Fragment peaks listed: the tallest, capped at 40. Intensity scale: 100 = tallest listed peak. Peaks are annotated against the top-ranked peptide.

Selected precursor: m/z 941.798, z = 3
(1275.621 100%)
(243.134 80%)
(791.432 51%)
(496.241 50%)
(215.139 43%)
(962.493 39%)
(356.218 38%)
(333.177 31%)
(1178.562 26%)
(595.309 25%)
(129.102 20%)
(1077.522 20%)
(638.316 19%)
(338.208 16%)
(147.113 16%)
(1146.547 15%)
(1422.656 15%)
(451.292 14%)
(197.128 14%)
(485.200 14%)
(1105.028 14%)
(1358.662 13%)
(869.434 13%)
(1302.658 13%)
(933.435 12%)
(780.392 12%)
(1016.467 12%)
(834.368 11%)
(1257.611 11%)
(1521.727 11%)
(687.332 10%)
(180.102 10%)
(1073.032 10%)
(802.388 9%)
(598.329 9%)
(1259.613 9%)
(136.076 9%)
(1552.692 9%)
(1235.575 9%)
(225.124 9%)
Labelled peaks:
y1-H2O: 129.10
immonium Y: 136.08
y1: 147.11
internal PV: 197.13
a2: 215.14
b2-H2O: 225.12
b2: 243.13
y3: 333.18
b3-H2O: 338.21
b3: 356.22
b4-H2O: 451.29
internal PTDGN: 485.20
y4: 496.24
y5: 595.31
b5-H2O: 598.33
y12^2: 638.32
y7: 791.43
y9: 962.49
y10: 1077.52
y11: 1178.56
y12-H2O: 1257.61
y12: 1275.62
b12: 1302.66
y13-CH4SO: 1358.66
y13: 1422.66
y14: 1521.73
Best match: ELLLM(ox)SGVDKAEVM(ox)PTDGNPVVYGEK
Probability correct: 99%
PTMs: oxidation on M5 and oxidation on M14 | Calculated mass: 2822.3718 Da | Matched intensity: 82% | Order not shown by the fragments: E1-L2, L4-E12, G18-N19, P20-V21, G24-E25

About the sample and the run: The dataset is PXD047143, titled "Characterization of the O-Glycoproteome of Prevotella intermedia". Source organism: Prevotella intermedia ATCC 25611 = DSM 20706. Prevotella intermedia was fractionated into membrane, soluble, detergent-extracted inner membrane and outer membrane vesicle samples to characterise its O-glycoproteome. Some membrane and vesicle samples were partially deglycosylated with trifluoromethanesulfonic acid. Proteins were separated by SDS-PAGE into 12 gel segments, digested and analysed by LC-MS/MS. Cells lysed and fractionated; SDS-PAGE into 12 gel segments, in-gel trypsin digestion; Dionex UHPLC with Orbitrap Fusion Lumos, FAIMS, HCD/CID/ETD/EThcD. The sample: strain: ATCC 25611. Protease for the digest: trypsin. The peptides were measured on Orbitrap Fusion Lumos.